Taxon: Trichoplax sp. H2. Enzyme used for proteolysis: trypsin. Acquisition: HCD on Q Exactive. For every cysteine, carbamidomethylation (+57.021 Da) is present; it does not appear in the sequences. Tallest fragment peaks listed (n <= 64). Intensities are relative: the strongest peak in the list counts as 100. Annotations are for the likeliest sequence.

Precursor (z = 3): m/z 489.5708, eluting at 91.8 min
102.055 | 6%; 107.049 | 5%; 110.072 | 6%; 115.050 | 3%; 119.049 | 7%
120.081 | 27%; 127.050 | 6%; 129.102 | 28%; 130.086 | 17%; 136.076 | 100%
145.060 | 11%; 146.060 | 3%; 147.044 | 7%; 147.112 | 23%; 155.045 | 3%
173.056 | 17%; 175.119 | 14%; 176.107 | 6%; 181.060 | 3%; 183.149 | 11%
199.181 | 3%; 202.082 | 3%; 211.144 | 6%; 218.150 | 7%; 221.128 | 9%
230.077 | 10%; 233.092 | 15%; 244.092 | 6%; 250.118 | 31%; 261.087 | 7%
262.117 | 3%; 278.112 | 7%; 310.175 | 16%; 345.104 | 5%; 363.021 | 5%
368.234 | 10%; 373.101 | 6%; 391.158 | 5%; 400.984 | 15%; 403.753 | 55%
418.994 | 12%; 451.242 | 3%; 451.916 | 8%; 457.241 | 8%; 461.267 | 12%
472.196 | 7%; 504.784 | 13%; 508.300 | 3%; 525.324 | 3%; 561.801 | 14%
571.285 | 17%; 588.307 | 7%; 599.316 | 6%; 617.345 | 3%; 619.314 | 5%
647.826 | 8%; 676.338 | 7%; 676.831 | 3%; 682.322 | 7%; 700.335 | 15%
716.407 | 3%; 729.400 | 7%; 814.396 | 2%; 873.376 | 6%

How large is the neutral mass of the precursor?
It comes to 1465.691 Da, via (m/z − 1.00728) × 3.

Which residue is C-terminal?
The residue is arginine (R).

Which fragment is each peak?
175.119 -> y1 +R; 525.324 -> y4 +PRP; 368.234 -> y6++ +PI; 403.753 -> y7++ +A; 461.267 -> y8++ +D; 504.784 -> y9++ +S; 561.801 -> y10++ +N; 619.314 -> y11++ +D; 647.826 -> y12++ +G; 676.338 -> y13++ +G; 173.056 -> b2 +N(deam)G; 230.077 -> b3 +G; 345.104 -> b4 +D; 508.300 -> y4-NH3; 155.045 -> b2-H2O; 145.060 -> a2; 202.082 -> a3

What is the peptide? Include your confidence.
N(deam)GGDNSDAPIPRPR - secure, 98%

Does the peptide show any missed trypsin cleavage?
No missed sites.

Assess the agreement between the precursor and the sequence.
Expected m/z 489.5709; deviation -0.3 ppm.

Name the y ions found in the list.
y1, y4, y6, y7, y8, y9, y10, y11, y12 and y13.